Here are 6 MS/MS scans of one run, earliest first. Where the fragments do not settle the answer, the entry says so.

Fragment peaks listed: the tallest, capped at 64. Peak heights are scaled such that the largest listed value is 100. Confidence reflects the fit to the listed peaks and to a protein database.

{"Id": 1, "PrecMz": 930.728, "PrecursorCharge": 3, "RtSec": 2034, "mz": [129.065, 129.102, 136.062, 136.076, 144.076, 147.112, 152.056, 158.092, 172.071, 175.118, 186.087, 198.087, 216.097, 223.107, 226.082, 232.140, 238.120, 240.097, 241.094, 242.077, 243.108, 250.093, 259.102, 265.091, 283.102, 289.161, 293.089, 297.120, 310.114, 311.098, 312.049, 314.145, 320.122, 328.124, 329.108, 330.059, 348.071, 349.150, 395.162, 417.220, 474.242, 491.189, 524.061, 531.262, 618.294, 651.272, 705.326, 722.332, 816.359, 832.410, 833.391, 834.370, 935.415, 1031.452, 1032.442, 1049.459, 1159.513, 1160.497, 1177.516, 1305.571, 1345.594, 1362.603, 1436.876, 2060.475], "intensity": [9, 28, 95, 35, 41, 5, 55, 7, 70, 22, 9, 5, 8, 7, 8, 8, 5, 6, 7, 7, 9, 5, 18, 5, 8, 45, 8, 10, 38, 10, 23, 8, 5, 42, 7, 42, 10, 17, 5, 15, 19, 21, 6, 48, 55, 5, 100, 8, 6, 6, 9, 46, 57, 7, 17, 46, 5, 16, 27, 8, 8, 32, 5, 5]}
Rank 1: [+43.0058]-QSSYGQQSYNNQGQQNTESSGGQGGR (strong)
PTMs: carbamylation on the N-terminus
Share of listed intensity explained: 66%
Measured neutral mass: 2789.162 Da
Peak annotations:
136.076,immonium Y
144.076,a1
158.092,y1-NH3
172.071,b1
175.118,y1
186.087,GQ internal
198.087,QS-H2O internal
216.097,QS internal
232.140,y2
241.094,b2-H2O
242.077,b2-NH3
243.108,NQ internal
259.102,b2
289.161,y3
314.145,GQQ internal
328.124,b3-H2O
329.108,b3-NH3
349.150,YGQ internal
417.220,y4
474.242,y5
491.189,b4-H2O
531.262,y6
618.294,y7
705.326,y8
816.359,y9-H2O
834.370,y9
935.415,y10
1031.452,y11-H2O
1049.459,y11
1159.513,y12-H2O
1160.497,y12-NH3
1177.516,y12
1305.571,y13
1362.603,y14

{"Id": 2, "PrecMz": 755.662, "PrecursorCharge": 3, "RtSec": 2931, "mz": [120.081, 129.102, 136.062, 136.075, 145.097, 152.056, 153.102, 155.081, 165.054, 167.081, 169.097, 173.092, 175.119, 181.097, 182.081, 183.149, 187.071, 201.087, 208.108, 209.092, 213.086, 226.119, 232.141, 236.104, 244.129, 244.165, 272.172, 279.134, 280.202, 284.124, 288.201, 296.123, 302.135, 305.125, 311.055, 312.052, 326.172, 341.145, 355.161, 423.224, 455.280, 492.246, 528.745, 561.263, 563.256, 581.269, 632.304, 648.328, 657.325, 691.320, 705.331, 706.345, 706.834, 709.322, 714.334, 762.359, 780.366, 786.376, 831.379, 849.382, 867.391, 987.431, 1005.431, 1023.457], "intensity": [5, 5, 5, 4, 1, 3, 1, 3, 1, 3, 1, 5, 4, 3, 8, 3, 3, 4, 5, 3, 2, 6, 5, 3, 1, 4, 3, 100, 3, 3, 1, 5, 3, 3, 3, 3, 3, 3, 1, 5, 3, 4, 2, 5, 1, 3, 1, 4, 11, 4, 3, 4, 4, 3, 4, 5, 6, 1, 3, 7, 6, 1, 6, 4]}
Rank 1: ETAAAHQASSS[+79.9663]PPIDAATAEPY (moderate); alternatively ETAAAHQASS[+79.9663]SPPIDAATAEPY (very weak); alternatively ETAAAHQASSSPPIDAAT[+79.9663]AEPY (very weak)
Same sequence; the site is what is uncertain.
Measured neutral mass: 2263.964 Da
Peak annotations (first sequence):
136.075,immonium Y
145.097,TA-CO internal
155.081,TA-H2O internal
173.092,TA internal
182.081,y1
187.071,DA internal
201.087,AE internal
213.086,b2-H2O
226.119,TAA-H2O internal
244.129,TAA internal
279.134,y2
284.124,b3-H2O
302.135,b3
326.172,PID internal
355.161,b7++
423.224,PPID internal
563.256,b6-H2O
581.269,b6
691.320,b7-H2O
709.322,b7
762.359,b8-H2O
780.366,b8
849.382,b9-H2O
867.391,b9
1023.457,b11-H3PO4

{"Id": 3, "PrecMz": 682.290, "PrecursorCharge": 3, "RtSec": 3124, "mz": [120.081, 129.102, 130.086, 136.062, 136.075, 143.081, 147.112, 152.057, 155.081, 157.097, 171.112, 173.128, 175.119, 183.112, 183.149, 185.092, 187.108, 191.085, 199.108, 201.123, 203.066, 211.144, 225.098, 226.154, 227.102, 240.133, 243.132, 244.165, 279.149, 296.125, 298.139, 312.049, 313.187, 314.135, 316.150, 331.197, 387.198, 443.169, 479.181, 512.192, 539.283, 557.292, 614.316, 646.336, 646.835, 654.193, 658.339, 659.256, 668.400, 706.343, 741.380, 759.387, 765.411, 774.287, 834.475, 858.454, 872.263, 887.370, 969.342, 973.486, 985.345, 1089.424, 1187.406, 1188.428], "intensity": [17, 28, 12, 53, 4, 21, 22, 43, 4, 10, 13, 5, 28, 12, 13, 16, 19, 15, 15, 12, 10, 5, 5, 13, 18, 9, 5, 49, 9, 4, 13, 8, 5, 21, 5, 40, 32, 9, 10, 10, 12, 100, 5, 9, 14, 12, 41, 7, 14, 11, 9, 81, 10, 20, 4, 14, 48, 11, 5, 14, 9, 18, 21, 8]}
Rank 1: SMSHS[+79.9663]FDLSDVTTPESPK (strong); alternatively SMS[+79.9663]HSFDLSDVTTPESPK (very weak); alternatively S[+79.9663]MSHSFDLSDVTTPESPK (very weak)
Same sequence; the site is what is uncertain.
PTMs: phosphorylation on S5
Share of listed intensity explained: 70%
Measured neutral mass: 2043.848 Da
Peak annotations (first sequence):
120.081,immonium F
129.102,y1-H2O
130.086,y1-NH3
147.112,y1
157.097,y3-H2O++
171.112,TP-CO internal
173.128,LS-CO internal
183.112,LS-H2O internal
185.092,SP internal
191.085,a2
199.108,TP internal
201.123,LS internal
203.066,SD internal
225.098,SH internal
226.154,y2-H2O
227.102,PE internal
244.165,y2
279.149,y5++
296.125,PES-H2O internal
298.139,DLS-H2O internal
313.187,y3-H2O
314.135,PES internal
316.150,DLS internal
331.197,y3
443.169,b4
512.192,b5-H3PO4
539.283,y5-H2O
557.292,y5
658.339,y6
659.256,b6-H3PO4
741.380,y7-H2O
759.387,y7
774.287,b7-H3PO4
858.454,y8
872.263,b7
887.370,b8-H3PO4
973.486,y9
985.345,b8
1089.424,b10-H3PO4
1187.406,b10

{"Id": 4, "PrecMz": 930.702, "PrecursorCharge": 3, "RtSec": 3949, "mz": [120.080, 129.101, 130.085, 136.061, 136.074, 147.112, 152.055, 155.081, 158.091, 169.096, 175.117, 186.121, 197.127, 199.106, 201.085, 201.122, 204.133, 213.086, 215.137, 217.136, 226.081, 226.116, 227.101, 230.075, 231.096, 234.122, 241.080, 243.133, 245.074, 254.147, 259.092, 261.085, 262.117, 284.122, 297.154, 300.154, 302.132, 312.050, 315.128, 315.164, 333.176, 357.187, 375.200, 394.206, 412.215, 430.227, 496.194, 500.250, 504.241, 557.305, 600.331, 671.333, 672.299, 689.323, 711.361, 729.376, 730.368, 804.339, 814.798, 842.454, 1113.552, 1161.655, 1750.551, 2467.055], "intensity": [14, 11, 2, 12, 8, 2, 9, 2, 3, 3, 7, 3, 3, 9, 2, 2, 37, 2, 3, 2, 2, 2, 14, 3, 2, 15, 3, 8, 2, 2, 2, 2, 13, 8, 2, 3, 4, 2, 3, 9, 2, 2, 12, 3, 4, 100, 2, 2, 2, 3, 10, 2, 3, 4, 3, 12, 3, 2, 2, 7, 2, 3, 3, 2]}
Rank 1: NFLENADDS[+79.9663]DEEENDMIEGIPEGK (very strong)
PTMs: phosphorylation on S9
Share of listed intensity explained: 77%
Measured neutral mass: 2789.084 Da
Peak annotations:
120.080,immonium F
129.101,y1-H2O
130.085,y1-NH3
147.112,y1
186.121,y2-H2O
199.106,PE-CO internal
204.133,y2
215.137,LE-CO internal
227.101,PE internal
230.075,ND internal
231.096,EE-CO internal
234.122,a2
241.080,EE-H2O internal
243.133,LE internal
245.074,DE internal
259.092,EE internal
262.117,b2
284.122,PEG internal
300.154,IEG internal
315.128,ENA internal
315.164,y3-H2O
333.176,y3
357.187,b3-H2O
375.200,b3
412.215,y4-H2O
430.227,y4
504.241,b4
600.331,y6
672.299,b6-NH3
689.323,b6
711.361,y7-H2O
729.376,y7
804.339,b7
842.454,y8

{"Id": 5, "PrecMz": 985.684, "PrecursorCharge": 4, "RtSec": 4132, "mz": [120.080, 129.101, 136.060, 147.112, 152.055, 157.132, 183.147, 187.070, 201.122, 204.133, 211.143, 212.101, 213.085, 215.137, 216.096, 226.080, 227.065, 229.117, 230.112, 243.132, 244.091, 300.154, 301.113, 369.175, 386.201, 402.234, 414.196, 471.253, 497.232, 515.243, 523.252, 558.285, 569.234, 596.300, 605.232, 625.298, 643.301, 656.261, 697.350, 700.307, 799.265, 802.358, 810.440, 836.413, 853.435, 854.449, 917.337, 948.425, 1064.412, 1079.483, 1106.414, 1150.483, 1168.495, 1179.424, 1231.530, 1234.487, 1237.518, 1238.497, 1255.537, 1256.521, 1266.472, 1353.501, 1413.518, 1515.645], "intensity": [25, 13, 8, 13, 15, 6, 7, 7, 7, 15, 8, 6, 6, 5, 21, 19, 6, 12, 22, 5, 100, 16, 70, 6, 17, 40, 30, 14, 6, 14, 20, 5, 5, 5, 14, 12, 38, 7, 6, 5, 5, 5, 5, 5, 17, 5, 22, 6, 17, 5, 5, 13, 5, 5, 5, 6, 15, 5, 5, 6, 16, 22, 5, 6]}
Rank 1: NEGITQPLPDS[+79.9663]PKPM[+15.9949]GTDQAIDALSSDFTC[+57.0215]SS[+79.9663]PTGK via the M+1 peak (strong)
PTMs: phosphorylation on S11, oxidation on M15, carbamidomethylation on C30 and phosphorylation on S32
Share of listed intensity explained: 80%
Measured neutral mass: 3938.707 Da (M+1 peak)
Peak annotations:
120.080,immonium F
129.101,y1-H2O
147.112,y1
183.147,PL-CO internal
187.070,EG internal
201.122,LS internal
204.133,y2
211.143,PL internal
212.101,TQ-H2O internal
213.085,PD internal
215.137,IT internal
216.096,a2
226.080,b2-H2O
227.065,b2-NH3
229.117,ID internal
230.112,TQ internal
244.091,b2
300.154,EGI internal
301.113,b3
386.201,a4
402.234,y4
414.196,b4
471.253,y5-H3PO4
497.232,b5-H2O
515.243,b5
558.285,y6-H3PO4
569.234,y5
605.232,PDS[+79.9663]PK internal
625.298,b6-H2O
643.301,b6
656.261,y6
799.265,y7-NH3
836.413,b8-NH3
853.435,b8
917.337,y8
1064.412,y9
1168.495,y11-H3PO4
1179.424,y10
1266.472,y11
1353.501,y12

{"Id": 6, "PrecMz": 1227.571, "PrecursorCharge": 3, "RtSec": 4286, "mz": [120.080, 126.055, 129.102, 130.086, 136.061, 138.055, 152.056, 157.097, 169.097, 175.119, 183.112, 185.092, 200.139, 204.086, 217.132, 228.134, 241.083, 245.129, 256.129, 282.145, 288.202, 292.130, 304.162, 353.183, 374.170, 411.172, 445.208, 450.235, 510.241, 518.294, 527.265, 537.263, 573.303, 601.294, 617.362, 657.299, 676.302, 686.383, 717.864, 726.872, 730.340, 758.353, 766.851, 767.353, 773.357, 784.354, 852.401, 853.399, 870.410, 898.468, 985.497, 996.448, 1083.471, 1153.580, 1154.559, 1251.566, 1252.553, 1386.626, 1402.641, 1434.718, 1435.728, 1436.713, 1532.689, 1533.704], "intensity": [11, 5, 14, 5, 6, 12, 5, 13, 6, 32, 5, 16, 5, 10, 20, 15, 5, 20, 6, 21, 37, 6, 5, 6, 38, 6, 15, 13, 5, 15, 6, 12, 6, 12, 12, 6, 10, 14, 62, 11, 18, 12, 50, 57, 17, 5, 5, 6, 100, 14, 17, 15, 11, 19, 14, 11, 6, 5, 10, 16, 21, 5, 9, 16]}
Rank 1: QVMSVVQDEESGLP[+15.9949]FEAGVEPPSPASPDS[+79.9663]VTELR via the M+1 peak (weak); alternatively QVM[+15.9949]SVVQDEESGLPFEAGVEPPSPASPDS[+79.9663]VTELR via the M+1 peak (weak)
Same sequence; the site is what is uncertain.
Measured neutral mass: 3679.691 Da (M+1 peak)
Peak annotations (first sequence):
120.080,immonium F
129.102,GV-CO internal
157.097,GV internal
169.097,PA internal
175.119,y1
185.092,PS internal
200.139,a2
228.134,b2
256.129,SPA internal
282.145,PPS internal
288.202,y2
353.183,PSPA internal
450.235,PPSPA internal
518.294,y4
527.265,b5-H2O
537.263,PPSPAS internal
617.362,y5
686.383,y6-H3PO4
717.864,y14-H3PO4++
766.851,y14++
767.353,y14++ iso1
784.354,y6
870.410,b8-NH3
898.468,y8-H3PO4
985.497,y9-H3PO4
996.448,y8
1083.471,y9
1153.580,y11-H3PO4
1251.566,y11
1402.641,b13
1434.718,y14-H3PO4
1435.728,y14-H3PO4 iso1
1532.689,y14
1533.704,y14 iso1

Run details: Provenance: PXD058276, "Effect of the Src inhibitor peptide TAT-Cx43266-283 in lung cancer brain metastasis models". Species: Mus musculus. Lysis in 8 M urea/HEPES with phosphatase inhibitors, reduction with DTT, alkylation with iodoacetamide, immobilized trypsin digestion, AssayMAP Bravo desalting and TiO2 phosphopeptide enrichment; LC-MS/MS on a Q Exactive. Conditions of this sample: extract: phosphopeptides (titanium dioxide enrichment). Enzyme used for proteolysis: trypsin. Mass spectrometer used: Q Exactive.